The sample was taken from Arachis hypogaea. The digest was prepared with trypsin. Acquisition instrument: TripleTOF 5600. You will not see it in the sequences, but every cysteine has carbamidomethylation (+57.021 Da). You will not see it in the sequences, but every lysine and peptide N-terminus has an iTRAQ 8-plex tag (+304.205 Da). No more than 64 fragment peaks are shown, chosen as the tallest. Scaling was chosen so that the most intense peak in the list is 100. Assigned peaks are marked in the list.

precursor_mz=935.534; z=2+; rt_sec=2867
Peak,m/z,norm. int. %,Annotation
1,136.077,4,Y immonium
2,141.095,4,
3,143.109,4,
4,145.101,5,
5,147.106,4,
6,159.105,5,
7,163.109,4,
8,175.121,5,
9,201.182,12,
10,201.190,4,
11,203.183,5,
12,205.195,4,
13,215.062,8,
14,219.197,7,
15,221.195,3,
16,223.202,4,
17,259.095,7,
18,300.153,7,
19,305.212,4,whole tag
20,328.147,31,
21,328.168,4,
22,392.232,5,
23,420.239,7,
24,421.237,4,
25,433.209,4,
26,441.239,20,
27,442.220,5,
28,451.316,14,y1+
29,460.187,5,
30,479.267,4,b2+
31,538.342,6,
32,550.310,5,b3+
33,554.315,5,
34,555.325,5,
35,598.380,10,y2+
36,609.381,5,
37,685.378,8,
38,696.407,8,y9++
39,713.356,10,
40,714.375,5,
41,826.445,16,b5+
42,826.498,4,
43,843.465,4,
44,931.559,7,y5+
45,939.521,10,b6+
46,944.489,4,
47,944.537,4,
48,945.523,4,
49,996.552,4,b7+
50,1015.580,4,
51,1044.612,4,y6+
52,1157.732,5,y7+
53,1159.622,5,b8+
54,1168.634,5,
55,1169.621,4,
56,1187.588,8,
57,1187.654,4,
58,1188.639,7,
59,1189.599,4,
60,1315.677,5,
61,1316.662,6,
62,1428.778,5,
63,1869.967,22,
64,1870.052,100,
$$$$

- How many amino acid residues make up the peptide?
  Peptide length = 11 residues.

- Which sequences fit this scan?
  #1 SSAYLIGYLFK 99%

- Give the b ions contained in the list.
  b2, b3, b5, b6, b7 and b8.

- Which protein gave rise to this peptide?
  TOG domain-containing protein (Ahy_A06g027591, A0A445CP60), residues 2164 to 2174 (other genes whose proteins hold it: 2).

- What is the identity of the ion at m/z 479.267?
  The ion b2+ accounts for m/z 479.267: the first 2 residues (SS), charge 1+.

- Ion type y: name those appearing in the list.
  y1, y2, y5, y6, y7 and y9.